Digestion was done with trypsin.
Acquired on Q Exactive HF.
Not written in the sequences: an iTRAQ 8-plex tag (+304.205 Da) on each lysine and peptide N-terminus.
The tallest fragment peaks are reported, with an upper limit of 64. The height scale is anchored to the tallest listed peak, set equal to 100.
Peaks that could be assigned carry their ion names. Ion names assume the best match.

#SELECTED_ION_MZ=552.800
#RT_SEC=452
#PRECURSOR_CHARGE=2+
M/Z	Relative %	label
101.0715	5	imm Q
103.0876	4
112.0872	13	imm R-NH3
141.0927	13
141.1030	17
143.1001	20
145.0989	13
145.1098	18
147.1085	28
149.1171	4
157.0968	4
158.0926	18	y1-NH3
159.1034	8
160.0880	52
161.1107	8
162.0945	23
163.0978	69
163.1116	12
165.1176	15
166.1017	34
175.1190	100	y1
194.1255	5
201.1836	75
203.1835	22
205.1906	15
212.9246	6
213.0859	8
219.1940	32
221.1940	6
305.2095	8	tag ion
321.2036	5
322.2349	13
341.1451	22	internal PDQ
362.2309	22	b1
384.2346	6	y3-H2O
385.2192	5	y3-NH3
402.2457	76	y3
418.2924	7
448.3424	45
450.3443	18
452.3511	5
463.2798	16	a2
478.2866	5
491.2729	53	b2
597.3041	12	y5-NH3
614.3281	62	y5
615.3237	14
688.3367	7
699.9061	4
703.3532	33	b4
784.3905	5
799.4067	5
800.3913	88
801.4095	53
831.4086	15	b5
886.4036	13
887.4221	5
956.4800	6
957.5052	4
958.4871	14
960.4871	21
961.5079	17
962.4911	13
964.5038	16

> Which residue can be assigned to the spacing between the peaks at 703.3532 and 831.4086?
Spacing 128.0554 -> glutamine (Q), residue mass 128.0586.

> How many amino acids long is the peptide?
Residue count: 7.

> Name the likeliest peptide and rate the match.
GEPDQVR 95%

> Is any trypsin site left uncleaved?
The peptide contains none.

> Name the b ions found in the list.
b1, b2, b4 and b5.

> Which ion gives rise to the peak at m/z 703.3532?
The identity of the m/z 703.3532 peak is b4: the first 4 residues (GEPD), charge 1+.

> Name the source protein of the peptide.
Peptidyl-prolyl cis-trans isomerase (A0A3Q1ELB2), residues 43 to 49.